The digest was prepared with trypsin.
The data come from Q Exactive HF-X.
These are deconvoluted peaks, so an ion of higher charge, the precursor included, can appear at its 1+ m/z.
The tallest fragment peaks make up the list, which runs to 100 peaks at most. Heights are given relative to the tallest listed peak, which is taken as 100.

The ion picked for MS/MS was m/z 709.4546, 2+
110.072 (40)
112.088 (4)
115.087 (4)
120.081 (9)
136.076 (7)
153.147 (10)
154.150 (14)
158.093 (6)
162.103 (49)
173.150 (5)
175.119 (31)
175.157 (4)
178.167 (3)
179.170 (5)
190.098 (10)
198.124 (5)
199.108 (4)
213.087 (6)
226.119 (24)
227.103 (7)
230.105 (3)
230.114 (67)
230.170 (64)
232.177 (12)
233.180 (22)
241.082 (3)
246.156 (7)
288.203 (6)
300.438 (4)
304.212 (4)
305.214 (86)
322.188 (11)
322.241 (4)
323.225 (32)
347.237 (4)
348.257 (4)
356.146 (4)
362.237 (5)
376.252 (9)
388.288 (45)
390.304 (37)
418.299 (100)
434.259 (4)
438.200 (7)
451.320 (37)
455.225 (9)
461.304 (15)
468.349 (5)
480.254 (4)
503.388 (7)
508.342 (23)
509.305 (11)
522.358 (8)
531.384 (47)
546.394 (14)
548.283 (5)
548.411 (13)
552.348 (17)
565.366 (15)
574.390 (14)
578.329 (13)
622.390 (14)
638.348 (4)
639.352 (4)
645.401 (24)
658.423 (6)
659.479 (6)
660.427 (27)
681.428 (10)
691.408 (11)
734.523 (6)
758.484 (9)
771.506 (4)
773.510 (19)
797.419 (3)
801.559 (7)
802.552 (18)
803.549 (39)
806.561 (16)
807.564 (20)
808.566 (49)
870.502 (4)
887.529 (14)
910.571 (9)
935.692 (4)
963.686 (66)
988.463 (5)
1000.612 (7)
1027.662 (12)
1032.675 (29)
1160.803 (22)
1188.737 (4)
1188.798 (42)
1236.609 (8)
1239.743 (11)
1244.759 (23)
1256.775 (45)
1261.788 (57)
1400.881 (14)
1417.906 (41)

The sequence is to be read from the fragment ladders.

For precursor m/z 709.4546 and charge 2+: neutral mass 1416.895 Da.

For the y series, read from the C-terminus and start from water plus a proton (19.018):
y1 451.320: +432.302 = K(+304.21)
y2 508.342: +57.022 = G
y3 645.401: +137.059 = H
y4 758.484: +113.083 = L/I
y5 887.529: +129.045 = E
y6 1000.612: +113.083 = L/I
The gap from the last y ion to the whole peptide (MH+) is 417.29, which corresponds to L/I with the terminal +304.21

The b-ion series, read from the N-terminus, with a start of 1.007 (one proton):
b1 418.299: +417.292 = L/I with the terminal +304.21
b2 531.384: +113.085 = L/I
b3 660.427: +129.043 = E
b4 773.510: +113.083 = L/I
b5 910.571: +137.061 = H
MH+ minus water minus the last b ion: 489.32 = a gap consistent with G + K(+304.21)

The peptide comes out as (tmtpro)-LIEIHGK(tmtpro), calculated mass 1416.895 Da. These steps cannot tell L from I.

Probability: 99%
Annotated peaks: imm(H) (110.072) | tag ion (305.214) | a1 (390.304) | b1 (418.299) | y1 (451.320) | a2 (503.388) | y2 (508.342) | b2 (531.384) | y3 (645.401) | b3 (660.427) | y4 (758.484) | b4 (773.510) | y5-NH3 (870.502) | y5 (887.529) | b5 (910.571) | y6 (1000.612) | precursor (1417.906)